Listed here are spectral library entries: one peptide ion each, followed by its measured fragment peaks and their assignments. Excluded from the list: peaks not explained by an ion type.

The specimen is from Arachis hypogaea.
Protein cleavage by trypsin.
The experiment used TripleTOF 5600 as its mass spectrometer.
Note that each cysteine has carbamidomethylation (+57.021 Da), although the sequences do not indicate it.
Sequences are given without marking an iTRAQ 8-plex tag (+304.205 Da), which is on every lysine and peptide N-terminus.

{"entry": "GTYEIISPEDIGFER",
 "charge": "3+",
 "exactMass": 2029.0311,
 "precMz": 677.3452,
 "mz": [175.116, 342.130, 362.232, 429.162, 445.270, 463.278, 508.242, 598.354, 621.340, 626.344, 736.367, 755.389, 865.395, 868.484, 962.458, 1049.496],
 "intensity": [149, 191, 168, 79, 169, 214, 78, 116, 362, 223, 270, 1000, 76, 260, 65, 139],
 "assignment": ["y1", "internal PED", "b1", "internal SPED", "b2-H2O", "b2", "y4", "a3", "y5", "b3", "y6", "b4", "y7", "b5", "y8", "y9"]}
Posterior probability: 99%

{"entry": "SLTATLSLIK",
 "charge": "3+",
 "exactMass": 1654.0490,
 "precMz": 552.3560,
 "mz": [305.208, 451.313, 487.312, 564.395, 588.362, 606.374, 659.397, 677.405, 760.448, 778.451, 960.549],
 "intensity": [177, 1000, 170, 379, 283, 286, 187, 427, 372, 190, 112],
 "assignment": ["intact tag", "y1", "b2-H2O", "y2", "b3-H2O", "b3", "b4-H2O", "b4", "b5-H2O", "b5", "b7-H2O"]}
Posterior probability: 99%